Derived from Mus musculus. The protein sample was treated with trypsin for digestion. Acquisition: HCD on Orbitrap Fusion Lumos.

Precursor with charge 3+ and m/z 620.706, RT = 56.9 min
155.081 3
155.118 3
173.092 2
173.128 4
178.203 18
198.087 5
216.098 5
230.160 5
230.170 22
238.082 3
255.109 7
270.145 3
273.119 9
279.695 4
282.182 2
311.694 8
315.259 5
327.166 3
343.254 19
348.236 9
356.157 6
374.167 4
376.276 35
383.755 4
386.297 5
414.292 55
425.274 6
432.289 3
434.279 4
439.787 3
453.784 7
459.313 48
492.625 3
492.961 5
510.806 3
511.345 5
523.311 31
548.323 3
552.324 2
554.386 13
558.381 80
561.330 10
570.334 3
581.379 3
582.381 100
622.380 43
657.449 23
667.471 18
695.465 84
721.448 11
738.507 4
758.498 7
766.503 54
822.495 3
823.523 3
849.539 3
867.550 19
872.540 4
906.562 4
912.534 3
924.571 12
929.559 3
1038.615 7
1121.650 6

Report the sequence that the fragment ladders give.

The precursor has m/z 620.706 and charge 3+, which gives a neutral mass of 1859.096 Da.

Starting from water plus a proton (19.018), the y series reads from the C-terminus:
y1 376.276: +357.258 = K(+229.16)
y2 523.311: +147.035 = M(+15.99)
y3 622.380: +99.069 = V
y4 721.448: +99.068 = V
y5 822.495: +101.047 = T
What remains between the final y ion and the whole peptide (MH+)? 1037.61 = a gap (residues unknown)

The b ladder begins at 1.007 (a proton) and is read from the N-terminus:
b1 343.254: +342.247 = L/I with the terminal +229.16
b2 414.292: +71.038 = A
b3 511.345: +97.053 = P
b4 582.381: +71.036 = A
b5 695.465: +113.084 = L/I
b6 766.503: +71.038 = A
b7 867.550: +101.047 = T
b8 924.571: +57.021 = G
b9 1038.615: +114.044 = N

The peptide (+229.16)-LAPALATGNTVVM(+15.99)K(+229.16) is the match, with a theoretical mass of 1859.096 Da. The masses do not tell L from I, so that choice is not read from the ladders.

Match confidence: high, 99%
Assignments:
376.276 y1
523.311 y2
622.380 y3
311.694 y3++
721.448 y4
822.495 y5
343.254 b1
414.292 b2
511.345 b3
582.381 b4
695.465 b5
766.503 b6
867.550 b7
924.571 b8
1038.615 b9
459.313 y2-CH4SO
558.381 y3-CH4SO
279.695 y3-CH4SO++
657.449 y4-CH4SO
758.498 y5-CH4SO
872.540 y6-CH4SO
929.559 y7-CH4SO
849.539 b7-H2O
906.562 b8-H2O
1121.650 b10-H2O
315.259 a1
386.297 a2
554.386 a4
667.471 a5
738.507 a6
155.081 internal AT-H2O
173.092 internal AT
198.087 internal NT-H2O
216.098 internal NT
255.109 internal TGN-H2O
273.119 internal TGN
282.182 internal PAL
374.167 internal TGNT
230.170 tag ion